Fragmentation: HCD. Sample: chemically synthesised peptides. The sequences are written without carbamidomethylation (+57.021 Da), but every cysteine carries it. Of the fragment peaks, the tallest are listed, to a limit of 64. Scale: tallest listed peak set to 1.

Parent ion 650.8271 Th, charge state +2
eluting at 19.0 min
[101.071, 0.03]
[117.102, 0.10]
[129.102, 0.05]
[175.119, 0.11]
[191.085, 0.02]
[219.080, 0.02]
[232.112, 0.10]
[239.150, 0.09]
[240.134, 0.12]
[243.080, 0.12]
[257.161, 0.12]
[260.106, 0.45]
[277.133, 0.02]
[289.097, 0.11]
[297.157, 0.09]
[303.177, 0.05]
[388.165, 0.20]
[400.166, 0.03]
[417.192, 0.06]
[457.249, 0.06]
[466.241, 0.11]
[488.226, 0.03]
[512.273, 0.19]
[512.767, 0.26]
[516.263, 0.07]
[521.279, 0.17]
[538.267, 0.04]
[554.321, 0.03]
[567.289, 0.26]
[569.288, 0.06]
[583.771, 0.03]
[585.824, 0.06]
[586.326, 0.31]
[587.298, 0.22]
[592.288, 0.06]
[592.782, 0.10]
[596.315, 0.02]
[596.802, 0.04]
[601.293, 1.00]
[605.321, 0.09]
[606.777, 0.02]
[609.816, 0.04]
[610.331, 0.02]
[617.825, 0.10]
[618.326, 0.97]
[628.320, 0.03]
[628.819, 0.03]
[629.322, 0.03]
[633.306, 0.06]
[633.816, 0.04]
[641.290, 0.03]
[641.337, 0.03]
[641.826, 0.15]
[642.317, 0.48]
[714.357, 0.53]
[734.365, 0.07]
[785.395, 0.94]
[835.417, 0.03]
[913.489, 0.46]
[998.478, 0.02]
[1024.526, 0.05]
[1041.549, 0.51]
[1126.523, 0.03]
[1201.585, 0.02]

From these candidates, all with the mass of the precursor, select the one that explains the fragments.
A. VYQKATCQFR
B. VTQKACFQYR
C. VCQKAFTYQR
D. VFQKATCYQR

C, VCQKAFTYQR. Matches (b and y ions) = 4 for A, 6 for B, 19 for C and 8 for D.

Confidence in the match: almost certain
Assignments: 101.071 imm. Q, 175.119 y1, 232.112 a2, 257.161 int. QK, 260.106 b2, 289.097 int. CQ, 303.177 y2, 388.165 b3, 417.192 int. CQK, 457.249 y7^2+, 466.241 y3, 488.226 int. CQKA, 512.273 y8-H2O^2+, 512.767 y8-NH3^2+, 516.263 b4, 521.279 y8^2+, 567.289 y4, 569.288 b5-H2O, 587.298 b5, 592.288 y9-H2O^2+, 592.782 y9-NH3^2+, 601.293 y9^2+, 641.826 p-H2O^2+, 642.317 p-NH3^2+, 714.357 y5, 734.365 b6, 785.395 y6, 835.417 b7, 913.489 y7, 998.478 b8, 1024.526 y8-NH3, 1041.549 y8, 1201.585 y9